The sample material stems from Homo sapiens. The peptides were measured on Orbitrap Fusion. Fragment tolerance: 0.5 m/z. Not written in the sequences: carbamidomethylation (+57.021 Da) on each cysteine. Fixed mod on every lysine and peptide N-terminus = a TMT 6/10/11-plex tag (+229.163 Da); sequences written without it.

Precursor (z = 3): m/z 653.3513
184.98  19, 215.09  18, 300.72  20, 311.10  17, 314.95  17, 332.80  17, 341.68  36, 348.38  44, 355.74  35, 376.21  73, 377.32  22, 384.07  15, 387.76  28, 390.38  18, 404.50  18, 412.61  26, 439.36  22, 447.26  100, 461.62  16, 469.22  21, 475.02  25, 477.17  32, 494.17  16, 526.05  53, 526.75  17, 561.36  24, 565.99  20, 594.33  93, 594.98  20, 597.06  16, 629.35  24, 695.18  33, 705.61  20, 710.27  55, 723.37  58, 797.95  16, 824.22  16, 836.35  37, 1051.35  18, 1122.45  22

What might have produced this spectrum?
AVNT[Phospho]LNEALEFAK (99%)

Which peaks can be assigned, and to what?
376.21	y(1)
377.32	y(1) isotope
412.61	b(6)-H3PO4²⁺
447.26	y(2)
461.62	b(6)²⁺
477.17	b(7)-H3PO4²⁺
526.05	b(7)²⁺
594.33	y(3)
695.18	b(4)
723.37	y(4)
836.35	y(5)
1051.35	b(7)
1122.45	b(8)

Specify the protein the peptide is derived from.
Carbamoyl-phosphate synthase [ammonia], mitochondrial (CPS1, P31327), residues 1108 to 1120.